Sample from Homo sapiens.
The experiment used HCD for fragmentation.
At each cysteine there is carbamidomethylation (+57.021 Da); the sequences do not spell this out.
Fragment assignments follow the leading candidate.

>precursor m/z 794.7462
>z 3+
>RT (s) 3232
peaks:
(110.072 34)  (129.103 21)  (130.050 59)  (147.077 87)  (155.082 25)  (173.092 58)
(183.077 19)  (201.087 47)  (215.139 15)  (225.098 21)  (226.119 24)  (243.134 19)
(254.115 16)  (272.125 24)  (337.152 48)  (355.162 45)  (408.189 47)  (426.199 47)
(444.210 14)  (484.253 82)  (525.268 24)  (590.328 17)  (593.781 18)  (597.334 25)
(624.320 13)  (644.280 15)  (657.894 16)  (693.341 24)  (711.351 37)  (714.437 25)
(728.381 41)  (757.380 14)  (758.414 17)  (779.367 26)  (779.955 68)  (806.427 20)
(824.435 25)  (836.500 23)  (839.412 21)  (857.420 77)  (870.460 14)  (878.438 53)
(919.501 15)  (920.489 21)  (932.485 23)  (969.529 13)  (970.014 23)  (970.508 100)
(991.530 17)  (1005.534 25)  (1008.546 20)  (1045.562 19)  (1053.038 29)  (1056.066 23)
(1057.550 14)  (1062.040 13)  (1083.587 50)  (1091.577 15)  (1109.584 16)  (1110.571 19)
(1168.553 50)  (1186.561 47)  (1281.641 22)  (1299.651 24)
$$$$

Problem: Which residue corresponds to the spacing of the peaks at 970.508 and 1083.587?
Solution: Gap 113.079: leucine or isoleucine (L/I), residue mass 113.084.

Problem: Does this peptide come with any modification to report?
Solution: Negative.

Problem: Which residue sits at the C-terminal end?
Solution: Q (glutamine).

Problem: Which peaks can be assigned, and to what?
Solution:
110.072  immonium H
130.050  y1-NH3
147.077  y1
173.092  a2
183.077  b2-H2O
201.087  b2
225.098  int(HS)
243.134  y2-NH3
254.115  b3-H2O
272.125  b3
355.162  b4-H2O
426.199  b5-H2O
444.210  b5
484.253  y4
525.268  b6-H2O
590.328  y10-NH3++
593.781  b11++
597.334  y5
711.351  y6-NH3
728.381  y6
839.412  y7-H2O
857.420  y7
920.489  y15++
970.014  y16++
970.508  y8
1005.534  y17++
1053.038  b19-H2O++
1056.066  y18++
1062.040  b19++
1083.587  y9
1091.577  y19++
1109.584  b20-H2O++
1168.553  b11-H2O
1186.561  b11
1281.641  b12-H2O
1299.651  b12

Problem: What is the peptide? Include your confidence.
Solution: EAATAVEQEKEILLEMIHSIQ (prob. 0.99)

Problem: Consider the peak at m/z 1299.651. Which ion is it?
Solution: The ion observed at m/z 1299.651 is b12. It represents the first 12 residues (EAATAVEQEKEI), charge 1+.

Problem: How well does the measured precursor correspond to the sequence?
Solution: Error in ppm: +0.8 (calculated m/z 794.7456).

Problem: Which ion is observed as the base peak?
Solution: For m/z 970.508, the assignment is y8: the last 8 residues (LEMIHSIQ), charge 1+.

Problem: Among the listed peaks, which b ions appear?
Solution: b2, b3, b5, b11, b12 and b19.